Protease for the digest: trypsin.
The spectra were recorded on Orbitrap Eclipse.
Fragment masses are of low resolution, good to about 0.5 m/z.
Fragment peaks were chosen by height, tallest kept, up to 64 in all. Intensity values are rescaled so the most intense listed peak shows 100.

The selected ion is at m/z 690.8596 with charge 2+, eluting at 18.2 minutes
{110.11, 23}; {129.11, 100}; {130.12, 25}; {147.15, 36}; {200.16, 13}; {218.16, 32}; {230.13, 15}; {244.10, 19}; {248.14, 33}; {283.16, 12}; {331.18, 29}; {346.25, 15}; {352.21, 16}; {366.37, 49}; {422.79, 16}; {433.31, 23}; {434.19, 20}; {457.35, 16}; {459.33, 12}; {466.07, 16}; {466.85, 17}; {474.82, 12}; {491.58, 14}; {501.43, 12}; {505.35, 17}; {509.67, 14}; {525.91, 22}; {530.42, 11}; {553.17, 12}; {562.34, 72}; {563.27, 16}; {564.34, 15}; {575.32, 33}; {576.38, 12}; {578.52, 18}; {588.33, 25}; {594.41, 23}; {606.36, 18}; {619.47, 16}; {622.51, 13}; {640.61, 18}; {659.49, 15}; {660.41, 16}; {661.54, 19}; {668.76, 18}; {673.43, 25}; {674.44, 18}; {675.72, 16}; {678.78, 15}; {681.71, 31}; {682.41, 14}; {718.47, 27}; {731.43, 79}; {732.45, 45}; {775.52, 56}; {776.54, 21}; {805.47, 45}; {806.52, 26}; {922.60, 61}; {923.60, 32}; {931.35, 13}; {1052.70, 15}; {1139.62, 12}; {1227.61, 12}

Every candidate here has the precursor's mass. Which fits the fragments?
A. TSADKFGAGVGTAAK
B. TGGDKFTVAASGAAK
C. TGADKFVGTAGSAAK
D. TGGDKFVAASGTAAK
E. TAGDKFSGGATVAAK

TGGDKFTVAASGAAK, choice B. b and y ions with a match: 6 for A, 15 for B, 9 for C, 10 for D and 6 for E.

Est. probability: 0.99
Peaks accounted for:
y1-H2O	129.11
y1	147.15
y2-H2O	200.16
y2	218.16
b4	331.18
y4	346.25
y5	433.31
b5	459.33
b10 2+	474.82
y11 2+	525.91
y7	575.32
y7 13C	576.38
b6-H2O	588.33
b6	606.36
y14 2+	640.61
y8	674.44
p-H2O 2+	681.71
y9	775.52
y9 13C	776.54
y10	922.60
y10 13C	923.60